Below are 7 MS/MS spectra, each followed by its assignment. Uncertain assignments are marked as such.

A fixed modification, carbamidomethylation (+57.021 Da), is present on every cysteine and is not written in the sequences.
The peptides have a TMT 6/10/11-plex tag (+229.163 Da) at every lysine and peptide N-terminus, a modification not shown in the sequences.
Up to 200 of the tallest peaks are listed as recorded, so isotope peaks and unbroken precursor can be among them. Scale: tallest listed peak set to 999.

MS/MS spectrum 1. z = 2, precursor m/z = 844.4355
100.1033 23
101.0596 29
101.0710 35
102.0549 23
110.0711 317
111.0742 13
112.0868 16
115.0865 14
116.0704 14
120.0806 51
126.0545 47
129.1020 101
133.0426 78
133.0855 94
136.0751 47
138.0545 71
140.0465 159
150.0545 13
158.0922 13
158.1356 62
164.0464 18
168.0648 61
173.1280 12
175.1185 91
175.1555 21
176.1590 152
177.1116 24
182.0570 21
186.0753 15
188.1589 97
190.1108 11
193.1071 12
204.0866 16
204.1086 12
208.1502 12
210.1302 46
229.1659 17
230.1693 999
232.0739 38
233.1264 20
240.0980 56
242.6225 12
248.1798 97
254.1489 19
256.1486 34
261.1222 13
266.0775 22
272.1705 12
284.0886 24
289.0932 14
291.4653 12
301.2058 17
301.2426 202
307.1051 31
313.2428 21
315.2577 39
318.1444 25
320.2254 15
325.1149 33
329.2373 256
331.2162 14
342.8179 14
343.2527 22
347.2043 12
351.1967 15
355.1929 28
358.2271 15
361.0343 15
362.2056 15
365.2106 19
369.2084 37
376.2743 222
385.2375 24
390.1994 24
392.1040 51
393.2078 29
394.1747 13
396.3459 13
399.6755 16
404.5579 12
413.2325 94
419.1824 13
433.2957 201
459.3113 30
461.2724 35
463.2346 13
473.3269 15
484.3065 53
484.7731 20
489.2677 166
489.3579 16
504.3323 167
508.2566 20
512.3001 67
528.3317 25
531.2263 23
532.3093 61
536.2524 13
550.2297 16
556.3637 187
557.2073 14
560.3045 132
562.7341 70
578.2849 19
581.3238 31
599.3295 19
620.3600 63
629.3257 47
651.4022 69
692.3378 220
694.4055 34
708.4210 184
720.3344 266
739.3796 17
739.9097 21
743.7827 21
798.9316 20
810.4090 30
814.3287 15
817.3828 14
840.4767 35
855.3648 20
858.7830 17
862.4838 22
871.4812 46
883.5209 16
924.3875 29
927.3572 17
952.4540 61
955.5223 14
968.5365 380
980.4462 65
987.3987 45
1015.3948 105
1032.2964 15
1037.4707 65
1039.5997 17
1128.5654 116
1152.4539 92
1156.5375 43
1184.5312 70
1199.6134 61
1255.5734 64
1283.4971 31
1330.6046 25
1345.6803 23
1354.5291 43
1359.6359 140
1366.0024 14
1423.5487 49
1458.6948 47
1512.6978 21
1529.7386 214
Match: VCACPYGFAGK
Reliability: 99%
Modified residues: only the fixed ones | Source protein: EGF-like domain-containing protein (NEMVEDRAFT_v1g24372, A7SBY7) | Protein positions: 111-121 | Specificity: one end was not made by the enzyme | Order taken from the database: none
Interpreted peaks:
376.2743  y1 +K
433.2957  y2 +G
504.3323  y3 +A
651.4022  y4 +F
708.4210  y5 +G
871.4812  y6 +Y
968.5365  y7 +P
484.7731  y7^2
1128.5654  y8 +C
1199.6134  y9 +A
1359.6359  y10 +C
329.2373  b1 +V
489.2677  b2 +C
560.3045  b3 +A
720.3344  b4 +C
817.3828  b5 +P
980.4462  b6 +Y
1037.4707  b7 +G
1184.5312  b8 +F
1255.5734  b9 +A
301.2426  a1
461.2724  a2
532.3093  a3
692.3378  a4
952.4540  a6
1156.5375  a8
318.1444  internal-PYG
392.1040  internal-CAC
536.2524  internal-PYGFA
120.0806  immonium F
133.0426  immonium C(cam)
136.0751  immonium Y
230.1693  intact tag

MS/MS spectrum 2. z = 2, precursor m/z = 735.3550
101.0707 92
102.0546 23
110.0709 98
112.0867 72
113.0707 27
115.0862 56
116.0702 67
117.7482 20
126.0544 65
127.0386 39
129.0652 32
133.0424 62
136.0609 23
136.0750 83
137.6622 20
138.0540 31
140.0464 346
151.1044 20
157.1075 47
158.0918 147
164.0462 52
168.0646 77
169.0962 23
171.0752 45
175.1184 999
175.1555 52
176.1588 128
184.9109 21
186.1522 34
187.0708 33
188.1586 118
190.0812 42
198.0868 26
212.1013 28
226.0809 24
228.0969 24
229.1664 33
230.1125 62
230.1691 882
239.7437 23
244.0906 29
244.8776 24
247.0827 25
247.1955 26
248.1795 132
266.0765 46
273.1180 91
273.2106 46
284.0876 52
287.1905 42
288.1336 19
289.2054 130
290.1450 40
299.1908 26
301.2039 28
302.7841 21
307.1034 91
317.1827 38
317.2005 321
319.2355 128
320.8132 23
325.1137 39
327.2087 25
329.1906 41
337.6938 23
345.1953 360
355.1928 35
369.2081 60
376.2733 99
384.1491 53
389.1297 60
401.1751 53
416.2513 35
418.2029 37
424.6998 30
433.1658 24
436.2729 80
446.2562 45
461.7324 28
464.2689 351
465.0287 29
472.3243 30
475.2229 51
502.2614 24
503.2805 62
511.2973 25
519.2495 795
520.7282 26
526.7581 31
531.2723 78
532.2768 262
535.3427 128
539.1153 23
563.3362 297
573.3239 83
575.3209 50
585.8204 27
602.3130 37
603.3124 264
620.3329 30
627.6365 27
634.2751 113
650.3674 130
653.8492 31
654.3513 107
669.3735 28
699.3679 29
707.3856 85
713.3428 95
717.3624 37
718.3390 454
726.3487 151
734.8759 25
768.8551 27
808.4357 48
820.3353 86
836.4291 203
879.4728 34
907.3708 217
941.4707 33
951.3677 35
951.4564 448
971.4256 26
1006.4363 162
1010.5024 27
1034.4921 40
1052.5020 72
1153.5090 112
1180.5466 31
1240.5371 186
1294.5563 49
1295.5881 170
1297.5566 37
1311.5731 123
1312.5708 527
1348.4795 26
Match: SFVSGEDTQDR
Reliability: 99%
Modified residues: only the fixed ones | Source protein: Eukaryotic translation initiation factor 3 subunit A (v1g190699, A7SK48) | Protein positions: 138-148 | Specificity: one end was not made by the enzyme | Order taken from the database: none
Interpreted peaks:
175.1184  y1 +R
290.1450  y2 +D
418.2029  y3 +Q
519.2495  y4 +T
634.2751  y5 +D
820.3353  y7 +GE
907.3708  y8 +S
1006.4363  y9 +V
1153.5090  y10 +F
317.2005  b1 +S
464.2689  b2 +F
563.3362  b3 +V
650.3674  b4 +S
707.3856  b5 +G
836.4291  b6 +E
951.4564  b7 +D
1052.5020  b8 +T
1295.5881  b10 +QD
157.1075  y1-18
158.0918  y1-17
273.1180  y2-17
401.1751  y3-17
446.2562  b2-18
1034.4921  b8-18
289.2054  a1
436.2729  a2
535.3427  a3
808.4357  a6
726.3487  parent-18^2
187.0708  internal-GE
212.1013  internal-TQ-18
230.1125  internal-TQ
244.0906  internal-QD
389.1297  internal-SGED
101.0707  immonium Q
102.0546  immonium E
112.0867  immonium R-17
230.1691  intact tag

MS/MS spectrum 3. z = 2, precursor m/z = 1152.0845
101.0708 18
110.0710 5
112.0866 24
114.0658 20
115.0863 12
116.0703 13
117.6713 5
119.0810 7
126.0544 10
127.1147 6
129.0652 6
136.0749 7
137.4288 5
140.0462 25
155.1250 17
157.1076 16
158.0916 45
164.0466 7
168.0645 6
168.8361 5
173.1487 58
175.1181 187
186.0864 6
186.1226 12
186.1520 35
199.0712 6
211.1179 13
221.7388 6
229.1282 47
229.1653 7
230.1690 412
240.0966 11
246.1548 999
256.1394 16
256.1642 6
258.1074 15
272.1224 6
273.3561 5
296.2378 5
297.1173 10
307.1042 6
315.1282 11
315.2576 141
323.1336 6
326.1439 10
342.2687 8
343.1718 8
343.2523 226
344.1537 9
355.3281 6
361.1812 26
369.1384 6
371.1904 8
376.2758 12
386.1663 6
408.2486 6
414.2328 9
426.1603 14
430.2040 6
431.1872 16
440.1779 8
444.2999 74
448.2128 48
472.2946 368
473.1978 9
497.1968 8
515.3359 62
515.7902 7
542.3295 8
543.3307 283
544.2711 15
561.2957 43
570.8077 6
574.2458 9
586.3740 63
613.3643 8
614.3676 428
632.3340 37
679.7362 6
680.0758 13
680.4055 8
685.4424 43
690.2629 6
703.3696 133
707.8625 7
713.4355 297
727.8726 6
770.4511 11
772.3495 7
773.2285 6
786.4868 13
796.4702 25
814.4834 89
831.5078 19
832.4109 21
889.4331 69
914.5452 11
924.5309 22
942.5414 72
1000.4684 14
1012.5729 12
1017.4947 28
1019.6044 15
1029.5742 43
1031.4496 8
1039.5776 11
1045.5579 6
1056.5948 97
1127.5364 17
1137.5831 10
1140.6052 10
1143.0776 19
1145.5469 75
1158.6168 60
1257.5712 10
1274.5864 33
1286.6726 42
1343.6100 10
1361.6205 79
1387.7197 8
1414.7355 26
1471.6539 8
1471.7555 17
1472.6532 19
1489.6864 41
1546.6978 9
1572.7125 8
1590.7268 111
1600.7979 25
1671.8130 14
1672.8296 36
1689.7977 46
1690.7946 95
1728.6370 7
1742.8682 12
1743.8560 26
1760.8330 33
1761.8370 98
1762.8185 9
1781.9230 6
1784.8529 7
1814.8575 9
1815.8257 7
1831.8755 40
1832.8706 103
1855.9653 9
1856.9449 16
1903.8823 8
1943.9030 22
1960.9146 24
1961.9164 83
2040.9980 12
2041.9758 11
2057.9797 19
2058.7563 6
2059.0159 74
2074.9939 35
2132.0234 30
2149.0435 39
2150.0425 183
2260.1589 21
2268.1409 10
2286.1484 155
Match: LEAAVTQSEQQGEAALSDAR
Reliability: 75%
Interpreted peaks:
175.1181  y1 +R
246.1548  y2 +A
361.1812  y3 +D
448.2128  y4 +S
561.2957  y5 +L
632.3340  y6 +A
703.3696  y7 +A
832.4109  y8 +E
889.4331  y9 +G
1017.4947  y10 +Q
1145.5469  y11 +Q
1274.5864  y12 +E
1361.6205  y13 +S
1489.6864  y14 +Q
1590.7268  y15 +T
1689.7977  y16 +V
1760.8330  y17 +A
1831.8755  y18 +A
1960.9146  y19 +E
343.2523  b1 +L
472.2946  b2 +E
543.3307  b3 +A
614.3676  b4 +A
713.4355  b5 +V
814.4834  b6 +T
942.5414  b7 +Q
1029.5742  b8 +S
1158.6168  b9 +E
1286.6726  b10 +Q
1414.7355  b11 +Q
1471.7555  b12 +G
1600.7979  b13 +E
1742.8682  b15 +AA
1855.9653  b16 +L
157.1076  y1-18
158.0916  y1-17
229.1282  y2-17
343.1718  y3-18
344.1537  y3-17
430.2040  y4-18
431.1872  y4-17
544.2711  y5-17
1000.4684  y10-17
1127.5364  y11-18
1257.5712  y12-17
1343.6100  y13-18
1472.6532  y14-17
1572.7125  y15-18
1814.8575  y18-17
796.4702  b6-18
924.5309  b7-18
1140.6052  b9-18
2040.9980  b18-17
315.2576  a1
444.2999  a2
515.3359  a3
586.3740  a4
685.4424  a5
786.4868  a6
914.5452  a7
1143.0776  parent-18^2
186.0864  internal-QG
240.0966  internal-EQ-18
256.1642  internal-AAL
258.1074  internal-EQ
272.1224  internal-EAA
297.1173  internal-QGE-18
315.1282  internal-QGE
371.1904  internal-EAAV
386.1663  internal-EQQ
473.1978  internal-QSEQ
101.0708  immonium Q
112.0866  immonium R-17
230.1690  intact tag

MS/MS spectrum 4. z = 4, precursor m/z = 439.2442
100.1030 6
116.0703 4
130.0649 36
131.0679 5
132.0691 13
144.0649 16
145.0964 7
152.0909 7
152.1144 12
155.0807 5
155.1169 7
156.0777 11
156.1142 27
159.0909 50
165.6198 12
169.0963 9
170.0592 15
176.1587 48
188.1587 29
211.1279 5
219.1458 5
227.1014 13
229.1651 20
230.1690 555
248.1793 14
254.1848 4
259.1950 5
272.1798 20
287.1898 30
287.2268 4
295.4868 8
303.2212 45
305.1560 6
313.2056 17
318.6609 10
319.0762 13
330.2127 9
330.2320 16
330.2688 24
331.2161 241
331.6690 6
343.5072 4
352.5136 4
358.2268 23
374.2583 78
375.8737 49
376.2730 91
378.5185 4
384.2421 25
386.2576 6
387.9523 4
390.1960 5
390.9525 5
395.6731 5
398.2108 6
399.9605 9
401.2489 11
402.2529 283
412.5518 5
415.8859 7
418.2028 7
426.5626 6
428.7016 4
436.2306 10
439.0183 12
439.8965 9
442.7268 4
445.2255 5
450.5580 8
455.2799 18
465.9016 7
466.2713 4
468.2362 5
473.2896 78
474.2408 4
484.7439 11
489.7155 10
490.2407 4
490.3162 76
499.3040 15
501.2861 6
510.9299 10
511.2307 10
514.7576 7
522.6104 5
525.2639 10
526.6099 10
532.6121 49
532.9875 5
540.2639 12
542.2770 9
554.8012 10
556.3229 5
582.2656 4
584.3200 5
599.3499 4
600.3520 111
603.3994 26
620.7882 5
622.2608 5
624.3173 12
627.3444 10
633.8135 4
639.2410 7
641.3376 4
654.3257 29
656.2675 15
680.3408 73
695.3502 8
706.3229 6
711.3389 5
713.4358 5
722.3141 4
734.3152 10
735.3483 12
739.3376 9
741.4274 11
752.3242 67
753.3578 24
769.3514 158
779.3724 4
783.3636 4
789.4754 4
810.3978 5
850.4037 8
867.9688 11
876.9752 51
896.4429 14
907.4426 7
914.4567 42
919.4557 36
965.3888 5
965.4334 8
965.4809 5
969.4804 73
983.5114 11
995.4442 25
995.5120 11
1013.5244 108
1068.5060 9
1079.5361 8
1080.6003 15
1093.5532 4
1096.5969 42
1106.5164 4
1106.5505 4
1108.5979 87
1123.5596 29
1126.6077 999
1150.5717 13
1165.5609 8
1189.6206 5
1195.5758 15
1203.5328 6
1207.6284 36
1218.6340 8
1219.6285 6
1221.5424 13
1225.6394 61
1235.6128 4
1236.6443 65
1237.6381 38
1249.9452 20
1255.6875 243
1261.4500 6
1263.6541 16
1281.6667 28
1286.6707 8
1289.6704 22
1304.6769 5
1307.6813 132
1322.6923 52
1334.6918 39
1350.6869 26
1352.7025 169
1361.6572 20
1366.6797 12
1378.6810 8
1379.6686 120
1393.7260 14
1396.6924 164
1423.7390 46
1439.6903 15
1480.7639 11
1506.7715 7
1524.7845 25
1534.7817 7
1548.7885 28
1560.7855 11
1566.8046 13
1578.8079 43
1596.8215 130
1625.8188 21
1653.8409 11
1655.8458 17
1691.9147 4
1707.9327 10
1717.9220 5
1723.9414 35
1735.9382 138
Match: no reliable match

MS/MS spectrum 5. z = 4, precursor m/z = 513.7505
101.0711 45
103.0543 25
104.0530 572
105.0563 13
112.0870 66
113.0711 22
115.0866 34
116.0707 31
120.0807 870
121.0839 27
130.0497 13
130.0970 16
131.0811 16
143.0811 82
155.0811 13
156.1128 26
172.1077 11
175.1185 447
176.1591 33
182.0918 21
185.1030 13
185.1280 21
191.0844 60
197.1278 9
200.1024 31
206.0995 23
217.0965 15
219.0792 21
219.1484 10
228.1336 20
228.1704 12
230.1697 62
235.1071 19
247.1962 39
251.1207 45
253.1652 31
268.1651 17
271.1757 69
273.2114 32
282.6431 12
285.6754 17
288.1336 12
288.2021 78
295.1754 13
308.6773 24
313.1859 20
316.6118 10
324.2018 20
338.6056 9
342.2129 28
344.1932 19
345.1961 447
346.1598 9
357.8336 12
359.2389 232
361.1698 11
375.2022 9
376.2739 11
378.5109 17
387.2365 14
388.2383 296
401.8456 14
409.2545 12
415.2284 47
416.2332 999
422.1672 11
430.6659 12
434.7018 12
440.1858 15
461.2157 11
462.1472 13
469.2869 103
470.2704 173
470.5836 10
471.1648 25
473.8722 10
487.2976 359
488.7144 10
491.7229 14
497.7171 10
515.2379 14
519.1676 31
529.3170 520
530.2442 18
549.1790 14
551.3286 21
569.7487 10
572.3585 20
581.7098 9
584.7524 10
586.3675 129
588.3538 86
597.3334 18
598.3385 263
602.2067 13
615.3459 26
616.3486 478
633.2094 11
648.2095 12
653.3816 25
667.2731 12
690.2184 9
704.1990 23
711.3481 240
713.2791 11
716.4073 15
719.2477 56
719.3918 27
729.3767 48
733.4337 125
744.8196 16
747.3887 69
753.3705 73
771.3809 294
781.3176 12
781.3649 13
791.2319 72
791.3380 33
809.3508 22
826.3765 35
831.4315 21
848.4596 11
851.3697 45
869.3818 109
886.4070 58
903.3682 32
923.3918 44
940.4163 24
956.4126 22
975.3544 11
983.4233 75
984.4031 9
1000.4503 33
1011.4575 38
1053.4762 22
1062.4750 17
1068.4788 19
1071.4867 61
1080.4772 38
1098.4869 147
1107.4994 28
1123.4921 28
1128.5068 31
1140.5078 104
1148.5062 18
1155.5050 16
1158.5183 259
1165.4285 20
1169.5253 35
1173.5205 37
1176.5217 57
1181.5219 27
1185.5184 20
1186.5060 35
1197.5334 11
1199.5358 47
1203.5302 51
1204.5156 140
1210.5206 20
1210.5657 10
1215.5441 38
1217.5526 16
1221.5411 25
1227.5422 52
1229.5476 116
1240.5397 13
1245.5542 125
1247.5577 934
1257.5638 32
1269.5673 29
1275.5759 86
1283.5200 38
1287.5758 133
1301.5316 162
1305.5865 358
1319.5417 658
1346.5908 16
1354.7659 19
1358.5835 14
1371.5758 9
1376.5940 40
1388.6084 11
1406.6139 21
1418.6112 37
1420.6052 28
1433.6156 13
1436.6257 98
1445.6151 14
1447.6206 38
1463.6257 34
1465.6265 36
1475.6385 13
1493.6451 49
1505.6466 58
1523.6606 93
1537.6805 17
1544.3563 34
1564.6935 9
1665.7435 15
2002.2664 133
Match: DALSMFSANDFVQALR, carrying a potassium ion in place of a proton (+37.956 Da) at an undetermined site
Reliability: 90%
Source protein: Uncharacterized protein (NEMVEDRAFT_v1g188642, A7SDW7) | Protein positions: 369-384
Interpreted peaks:
175.1185  y1 +R
288.2021  y2 +L
359.2389  y3 +A
487.2976  y4 +Q
586.3675  y5 +V
733.4337  y6 +F
886.4070  y7 +D[Cation:K]
1000.4503  y8 +N
1071.4867  y9 +A
1158.5183  y10 +S
1305.5865  y11 +F
1436.6257  y12 +M
1523.6606  y13 +S
345.1961  b1 +D
416.2332  b2 +A
529.3170  b3 +L
616.3486  b4 +S
747.3887  b5 +M
1319.5417  b10
271.1757  y2-17
342.2129  y3-17
469.2869  y4-18
470.2704  y4-17
716.4073  y6-17
869.3818  y7-17
434.7018  y7-18^2
983.4233  y8-17
491.7229  y8-18^2
1053.4762  y9-18
1140.5078  y10-18
1287.5758  y11-18
1418.6112  y12-18
1505.6466  y13-18
598.3385  b4-18
729.3767  b5-18
1301.5316  b10-18
388.2383  a2
588.3538  a4
719.3918  a5
172.1077  internal-QA-28
185.1280  internal-AL
191.0844  internal-SM-28
200.1024  internal-QA
217.0965  internal-FS-18
219.0792  internal-SM
228.1336  internal-VQ
235.1071  internal-FS
313.1859  internal-QAL
375.2022  internal-FVQ
101.0711  immonium Q
104.0530  immonium M
112.0870  immonium R-17
120.0807  immonium F
230.1697  intact tag
105.0563  immonium M 13C
121.0839  immonium F 13C

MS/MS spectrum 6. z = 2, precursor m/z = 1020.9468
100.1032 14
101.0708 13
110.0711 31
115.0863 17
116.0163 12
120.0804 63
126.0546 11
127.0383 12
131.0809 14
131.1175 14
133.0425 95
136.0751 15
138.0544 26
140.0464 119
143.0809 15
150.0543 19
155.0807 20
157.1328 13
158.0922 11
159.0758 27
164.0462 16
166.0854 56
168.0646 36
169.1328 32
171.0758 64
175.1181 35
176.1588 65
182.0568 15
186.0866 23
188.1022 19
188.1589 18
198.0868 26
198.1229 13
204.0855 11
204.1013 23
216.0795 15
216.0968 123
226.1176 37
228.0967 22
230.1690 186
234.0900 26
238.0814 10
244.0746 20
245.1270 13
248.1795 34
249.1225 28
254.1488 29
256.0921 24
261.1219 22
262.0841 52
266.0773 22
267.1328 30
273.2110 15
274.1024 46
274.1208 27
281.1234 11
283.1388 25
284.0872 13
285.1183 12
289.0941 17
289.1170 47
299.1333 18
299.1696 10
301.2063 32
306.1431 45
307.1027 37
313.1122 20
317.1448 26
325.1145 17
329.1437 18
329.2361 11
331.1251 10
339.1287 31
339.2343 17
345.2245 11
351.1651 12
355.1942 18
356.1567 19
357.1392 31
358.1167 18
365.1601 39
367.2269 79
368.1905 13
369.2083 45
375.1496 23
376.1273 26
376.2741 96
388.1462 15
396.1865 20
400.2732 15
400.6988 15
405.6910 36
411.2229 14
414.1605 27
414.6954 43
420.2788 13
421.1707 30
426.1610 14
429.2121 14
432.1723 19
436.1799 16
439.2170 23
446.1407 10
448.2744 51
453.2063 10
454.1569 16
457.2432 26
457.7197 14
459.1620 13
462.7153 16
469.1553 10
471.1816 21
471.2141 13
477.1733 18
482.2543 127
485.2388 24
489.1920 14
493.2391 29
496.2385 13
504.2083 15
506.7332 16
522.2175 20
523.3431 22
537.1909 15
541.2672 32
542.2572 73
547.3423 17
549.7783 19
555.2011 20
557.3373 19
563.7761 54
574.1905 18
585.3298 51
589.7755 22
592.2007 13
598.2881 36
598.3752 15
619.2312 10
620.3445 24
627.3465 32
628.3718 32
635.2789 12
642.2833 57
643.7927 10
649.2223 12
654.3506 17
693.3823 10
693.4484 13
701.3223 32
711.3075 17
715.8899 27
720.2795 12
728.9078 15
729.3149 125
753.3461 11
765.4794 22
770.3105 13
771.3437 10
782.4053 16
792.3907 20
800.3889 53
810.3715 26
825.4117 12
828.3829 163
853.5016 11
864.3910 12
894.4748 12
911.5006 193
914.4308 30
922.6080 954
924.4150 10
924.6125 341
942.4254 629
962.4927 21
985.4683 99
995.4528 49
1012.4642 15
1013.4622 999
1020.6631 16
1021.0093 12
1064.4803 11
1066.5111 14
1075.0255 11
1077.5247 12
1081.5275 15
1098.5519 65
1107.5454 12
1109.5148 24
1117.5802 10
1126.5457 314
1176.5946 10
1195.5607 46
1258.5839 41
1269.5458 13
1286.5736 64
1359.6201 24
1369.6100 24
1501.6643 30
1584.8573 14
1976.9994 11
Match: HDCSVNALCTNTDGTF
Reliability: 99%
Modified residues: only the fixed ones | Source protein: EGF-like domain-containing protein (NEMVEDRAFT_v1g80370, A7RGE4) | Protein positions: 425-440 | Specificity: one end was not made by the enzyme | Order taken from the database: T10-N11, T12-G14
Interpreted peaks:
166.0854  y1 +F
267.1328  y2 +T
367.2269  b1 +H
482.2543  b2 +D
642.2833  b3 +C
729.3149  b4 +S
828.3829  b5 +V
942.4254  b6 +N
1013.4622  b7 +A
1126.5457  b8 +L
563.7761  b8^2
1286.5736  b9 +C
643.7927  b9^2
1501.6643  b11 +TN
249.1225  y2-18
306.1431  y3-18
421.1707  y4-18
522.2175  y5-18
711.3075  b4-18
810.3715  b5-18
924.4150  b6-18
995.4528  b7-18
1109.5148  b8-17
1269.5458  b9-17
635.2789  b9-17^2
1369.6100  b10-18
339.2343  a1
701.3223  a4
800.3889  a5
914.4308  a6
985.4683  a7
1098.5519  a8
1258.5839  a9
131.0809  internal-GT-28
158.0922  internal-NA-28
159.0758  internal-GT
186.0866  internal-NA
188.1022  internal-TN-28
198.0868  internal-TN-18
216.0968  internal-TN
234.0900  internal-CT-28
244.0746  internal-CT-18
256.0921  internal-TDG-18
262.0841  internal-CT
274.1024  internal-TDG
274.1208  internal-LC
299.1333  internal-TNT-18
299.1696  internal-NAL
313.1122  internal-NTD-18
317.1448  internal-TNT
331.1251  internal-NTD
358.1167  internal-CTN-18
375.1496  internal-TDGT
376.1273  internal-CTN
388.1462  internal-NTDG
432.1723  internal-TNTD
477.1733  internal-CTNT
110.0711  immonium H
120.0804  immonium F
133.0425  immonium C(cam)
230.1690  intact tag

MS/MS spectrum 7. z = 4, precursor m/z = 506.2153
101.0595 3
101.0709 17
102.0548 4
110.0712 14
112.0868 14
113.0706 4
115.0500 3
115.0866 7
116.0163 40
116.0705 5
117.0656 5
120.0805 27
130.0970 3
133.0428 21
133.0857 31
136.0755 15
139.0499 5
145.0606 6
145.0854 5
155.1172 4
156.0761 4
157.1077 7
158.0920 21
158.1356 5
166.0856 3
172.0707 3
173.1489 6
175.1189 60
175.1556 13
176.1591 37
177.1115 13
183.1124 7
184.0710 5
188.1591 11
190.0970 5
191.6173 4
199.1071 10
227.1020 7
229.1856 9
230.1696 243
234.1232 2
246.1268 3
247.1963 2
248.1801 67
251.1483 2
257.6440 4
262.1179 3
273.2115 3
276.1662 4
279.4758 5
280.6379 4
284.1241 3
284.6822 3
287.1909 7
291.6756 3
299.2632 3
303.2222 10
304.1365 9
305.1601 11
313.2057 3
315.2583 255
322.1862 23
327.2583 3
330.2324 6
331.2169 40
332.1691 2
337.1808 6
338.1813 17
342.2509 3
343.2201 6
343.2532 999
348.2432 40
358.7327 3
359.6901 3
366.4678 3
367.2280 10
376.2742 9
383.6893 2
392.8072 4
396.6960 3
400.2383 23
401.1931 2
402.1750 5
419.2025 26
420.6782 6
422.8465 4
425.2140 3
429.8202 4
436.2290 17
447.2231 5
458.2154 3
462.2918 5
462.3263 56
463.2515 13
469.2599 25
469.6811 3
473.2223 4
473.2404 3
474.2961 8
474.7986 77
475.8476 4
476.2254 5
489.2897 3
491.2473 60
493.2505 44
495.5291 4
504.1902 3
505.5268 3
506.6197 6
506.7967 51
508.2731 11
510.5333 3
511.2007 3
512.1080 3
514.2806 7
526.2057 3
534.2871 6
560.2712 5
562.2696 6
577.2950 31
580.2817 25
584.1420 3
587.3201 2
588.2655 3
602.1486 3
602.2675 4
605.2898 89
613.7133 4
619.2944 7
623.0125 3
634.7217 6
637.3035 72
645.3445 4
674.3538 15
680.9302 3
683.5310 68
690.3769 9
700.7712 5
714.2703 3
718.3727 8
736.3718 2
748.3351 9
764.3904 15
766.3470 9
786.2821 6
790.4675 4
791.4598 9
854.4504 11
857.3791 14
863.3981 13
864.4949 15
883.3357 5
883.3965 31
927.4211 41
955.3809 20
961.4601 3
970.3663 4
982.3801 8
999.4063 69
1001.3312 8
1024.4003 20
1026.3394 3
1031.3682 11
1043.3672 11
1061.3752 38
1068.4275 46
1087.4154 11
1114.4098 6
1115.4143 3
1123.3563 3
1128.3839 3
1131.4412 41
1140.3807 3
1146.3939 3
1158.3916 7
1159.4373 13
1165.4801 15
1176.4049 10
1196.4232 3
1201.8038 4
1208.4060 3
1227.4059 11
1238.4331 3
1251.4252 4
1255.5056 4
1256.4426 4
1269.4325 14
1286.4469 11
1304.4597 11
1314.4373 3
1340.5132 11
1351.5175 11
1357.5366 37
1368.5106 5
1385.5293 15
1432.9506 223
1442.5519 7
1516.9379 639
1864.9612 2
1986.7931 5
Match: TCNIQDCPEGSGNFR + a potassium ion in place of a proton (+37.956 Da) (site open)
Reliability: 90%
Source protein: PLAC domain-containing protein (NEMVEDRAFT_v1g99266, A7RZX8) | Protein positions: 13-27
Interpreted peaks:
175.1189  y1 +R
322.1862  y2 +F
436.2290  y3 +N
493.2505  y4 +G
580.2817  y5 +S
637.3035  y6 +G
766.3470  y7 +E
863.3981  y8 +P
1176.4049  y10 +D[Cation:K]C
1304.4597  y11 +Q
331.2169  b1 +T
491.2473  b2 +C
605.2898  b3 +N
718.3727  b4 +I
999.4063  b6 +QD[Cation:K]
1159.4373  b7 +C
1385.5293  b9 +PE
1442.5519  b10 +G
157.1077  y1-18
158.0920  y1-17
305.1601  y2-17
419.2025  y3-17
476.2254  y4-17
562.2696  y5-18
619.2944  y6-18
748.3351  y7-18
1158.3916  y10-18
1286.4469  y11-18
700.7712  y12-17^2
473.2404  b2-18
588.2655  b3-17
982.3801  b6-17
1368.5106  b9-17
303.2222  a1
463.2515  a2
577.2950  a3
690.3769  a4
1357.5366  a9
101.0709  immonium Q
102.0548  immonium E
112.0868  immonium R-17
120.0805  immonium F
133.0428  immonium C(cam)
230.1696  intact tag

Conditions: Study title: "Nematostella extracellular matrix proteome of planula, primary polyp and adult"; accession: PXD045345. Sample organism: Nematostella vectensis. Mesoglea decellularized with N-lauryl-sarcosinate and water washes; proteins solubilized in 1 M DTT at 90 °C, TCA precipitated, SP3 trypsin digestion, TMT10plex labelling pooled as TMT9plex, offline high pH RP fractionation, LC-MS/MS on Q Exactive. Protease: trypsin. Analysis was carried out on Q Exactive.